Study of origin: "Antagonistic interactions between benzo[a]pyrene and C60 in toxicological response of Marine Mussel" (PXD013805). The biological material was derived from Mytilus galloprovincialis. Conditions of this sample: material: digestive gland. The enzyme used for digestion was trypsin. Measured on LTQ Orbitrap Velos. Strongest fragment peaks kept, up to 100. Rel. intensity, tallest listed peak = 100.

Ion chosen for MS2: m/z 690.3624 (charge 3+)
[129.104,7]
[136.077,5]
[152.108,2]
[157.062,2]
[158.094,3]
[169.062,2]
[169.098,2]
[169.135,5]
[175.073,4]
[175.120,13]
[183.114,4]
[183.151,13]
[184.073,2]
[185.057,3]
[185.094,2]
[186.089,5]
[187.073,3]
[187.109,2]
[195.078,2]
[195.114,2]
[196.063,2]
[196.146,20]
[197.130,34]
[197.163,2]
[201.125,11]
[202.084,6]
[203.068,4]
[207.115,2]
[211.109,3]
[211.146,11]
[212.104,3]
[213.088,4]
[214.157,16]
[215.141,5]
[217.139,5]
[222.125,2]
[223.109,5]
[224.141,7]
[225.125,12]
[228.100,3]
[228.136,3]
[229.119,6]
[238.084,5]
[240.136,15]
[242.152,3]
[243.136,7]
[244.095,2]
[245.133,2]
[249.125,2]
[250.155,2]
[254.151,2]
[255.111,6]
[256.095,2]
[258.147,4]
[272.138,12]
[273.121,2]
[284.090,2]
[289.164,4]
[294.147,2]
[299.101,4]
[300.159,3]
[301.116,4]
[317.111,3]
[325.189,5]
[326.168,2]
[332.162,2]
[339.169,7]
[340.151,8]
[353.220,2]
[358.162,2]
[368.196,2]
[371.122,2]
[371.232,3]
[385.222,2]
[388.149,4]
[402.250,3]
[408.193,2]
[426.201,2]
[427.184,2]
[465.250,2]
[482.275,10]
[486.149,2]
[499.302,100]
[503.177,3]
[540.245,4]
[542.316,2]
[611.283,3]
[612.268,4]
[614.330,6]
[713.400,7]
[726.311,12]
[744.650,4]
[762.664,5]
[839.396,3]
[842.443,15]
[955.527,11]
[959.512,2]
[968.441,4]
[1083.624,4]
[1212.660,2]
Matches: {"QLDSNADLEKIEVDPLNR": "high, 99%"}
Modified residues: none | Mass error: +10.5 ppm | Intensity explained: 73% | Bonds covered: 11 of 17 | Protein match: Low-density lipoprotein receptor-related protein 4 (MGAL_10B056357, A0A8B6F3V9) | Protein positions: 342-359 | Organism: Mytilus galloprovincialis | Neutral mass: 2068.065 Da | Stretches of unproven order: Q1-L2, D3-L8
Peak labels: 499.302 y4, 214.157 a2, 240.136 EK-H2O internal, 842.443 y7, 183.151 PL-CO internal, 175.120 y1, 225.125 b2-NH3, 272.138 y2-NH3, 726.311 b7-H2O, 955.527 y8, 201.125 LD-CO internal, 211.146 PL internal, 482.275 y4-NH3, 340.151 b3-NH3, 224.141 b2-H2O, 713.400 y6, 339.169 b3-H2O, 243.136 LE internal, 614.330 y5, 202.084 SN internal, 255.111 SNA-H2O internal, 229.119 LD internal, 215.141 LE-CO internal, 186.089 NA internal, 325.189 PLN internal, 175.073 DS-CO internal, 258.147 EK internal, 968.441 b9-H2O, 388.149 DSNA internal, 289.164 y2, 1083.624 y9, 301.116 NAD internal, 540.245 b5-H2O, 612.268 b6-NH3, 203.068 DS internal, 299.101 DSN-H2O internal, 213.088 DP internal, 371.232 LEK internal, 185.057 DS-H2O internal, 187.073 AD internal, 839.396 b8-H2O, 242.152 b2, 317.111 DSN internal, 402.250 y3, 158.094 y1-NH3, 228.136 LN internal, 611.283 b6-H2O, 300.159 ADL internal, 185.094 DP-CO internal, 385.222 y3-NH3, 358.162 DLE internal, 1212.660 y10, 353.220 LEK-H2O internal, 542.316 y9++, 427.184 b4-NH3, 426.201 b4-H2O, 250.155 y4++, 184.073 SN-H2O internal, 273.121 SNA internal